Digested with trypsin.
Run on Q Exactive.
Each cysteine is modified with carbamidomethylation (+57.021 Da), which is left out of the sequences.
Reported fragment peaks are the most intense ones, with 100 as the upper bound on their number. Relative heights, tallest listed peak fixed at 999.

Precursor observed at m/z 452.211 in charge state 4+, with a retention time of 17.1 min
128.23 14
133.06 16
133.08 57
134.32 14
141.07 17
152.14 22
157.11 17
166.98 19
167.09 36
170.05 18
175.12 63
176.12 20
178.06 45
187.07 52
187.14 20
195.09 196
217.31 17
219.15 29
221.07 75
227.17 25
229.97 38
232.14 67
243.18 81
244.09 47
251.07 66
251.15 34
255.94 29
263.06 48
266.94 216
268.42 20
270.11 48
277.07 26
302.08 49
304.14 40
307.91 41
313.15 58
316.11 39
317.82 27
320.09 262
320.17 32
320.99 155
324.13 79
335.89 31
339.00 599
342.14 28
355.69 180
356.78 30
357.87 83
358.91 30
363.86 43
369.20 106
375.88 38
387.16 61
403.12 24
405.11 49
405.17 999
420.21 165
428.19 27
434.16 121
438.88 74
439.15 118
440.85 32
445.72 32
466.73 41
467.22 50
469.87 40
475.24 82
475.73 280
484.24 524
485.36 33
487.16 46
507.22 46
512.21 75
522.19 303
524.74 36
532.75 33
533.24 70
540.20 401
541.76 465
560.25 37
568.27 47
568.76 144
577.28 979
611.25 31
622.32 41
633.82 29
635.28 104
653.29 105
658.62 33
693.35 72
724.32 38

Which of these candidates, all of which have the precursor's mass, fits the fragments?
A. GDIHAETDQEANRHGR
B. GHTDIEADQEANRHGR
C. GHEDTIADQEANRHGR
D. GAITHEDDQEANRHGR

C

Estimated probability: 0.99
Peak assignments: 157.11 is y1-H2O+ | 167.09 is a2+ | 175.12 is y1+ | 187.07 is AD internal | 195.09 is b2+ | 232.14 is y2+ | 244.09 is DQ internal | 320.17 is y5++ | 324.13 is b3+ | 355.69 is y6++ | 369.20 is y3+ | 420.21 is y7++ | 439.15 is b4+ | 475.24 is y8-H2O++ | 475.73 is y8-NH3++ | 484.24 is y8++ | 512.21 is a5+ | 522.19 is b5-H2O+ | 532.75 is y9-H2O++ | 533.24 is y9-NH3++ | 540.20 is b5+ | 541.76 is y9++ | 568.27 is y10-H2O++ | 568.76 is y10-NH3++ | 577.28 is y10++ | 622.32 is y5-NH3+ | 633.82 is y11++ | 635.28 is b6-H2O+ | 653.29 is b6+ | 693.35 is y6-NH3+ | 724.32 is b7+